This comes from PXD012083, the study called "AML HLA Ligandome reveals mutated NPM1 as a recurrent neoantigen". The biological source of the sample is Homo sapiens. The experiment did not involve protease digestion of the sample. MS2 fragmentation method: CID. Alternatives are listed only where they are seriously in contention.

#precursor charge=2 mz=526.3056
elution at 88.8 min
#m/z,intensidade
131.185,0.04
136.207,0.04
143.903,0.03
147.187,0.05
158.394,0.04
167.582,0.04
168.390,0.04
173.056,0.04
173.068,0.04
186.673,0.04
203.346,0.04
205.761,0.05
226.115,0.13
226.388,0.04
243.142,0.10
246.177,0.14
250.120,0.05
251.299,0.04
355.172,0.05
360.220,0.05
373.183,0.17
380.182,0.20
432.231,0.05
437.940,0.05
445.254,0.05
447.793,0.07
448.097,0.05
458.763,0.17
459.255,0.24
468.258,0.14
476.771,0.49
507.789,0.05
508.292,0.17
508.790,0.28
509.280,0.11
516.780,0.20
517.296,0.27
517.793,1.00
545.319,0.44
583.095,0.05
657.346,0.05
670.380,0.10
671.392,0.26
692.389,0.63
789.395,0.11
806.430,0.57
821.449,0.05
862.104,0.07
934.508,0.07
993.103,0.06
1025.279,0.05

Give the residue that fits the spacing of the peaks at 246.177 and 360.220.
The separation is 114.043, consistent with asparagine (N) at residue mass 114.043.

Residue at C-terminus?
Valine, V.

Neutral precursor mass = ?
Mass (neutral) 1050.597 Da, computed as (m/z − 1.00728) × 2.

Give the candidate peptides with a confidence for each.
{"GRAFLFNKV": "99%"}

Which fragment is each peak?
ion	m/z
y2	246.177
y3	360.220
b4	432.231
b5	545.319
b6	692.389
b7	806.430
b8	934.508
y7-NH3	821.449
b7-NH3	789.395
b8-H2O++	458.763
b8-NH3++	459.255
parent-H2O++	517.296
parent-NH3++	517.793
int. NK	243.142

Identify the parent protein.
Protein yippee-like 5 (YPEL5, P62699), residues 40 to 48.

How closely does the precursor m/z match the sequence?
Taking 526.3060 as the calculated m/z, the error equals -0.8 ppm.

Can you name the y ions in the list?
y2 and y3.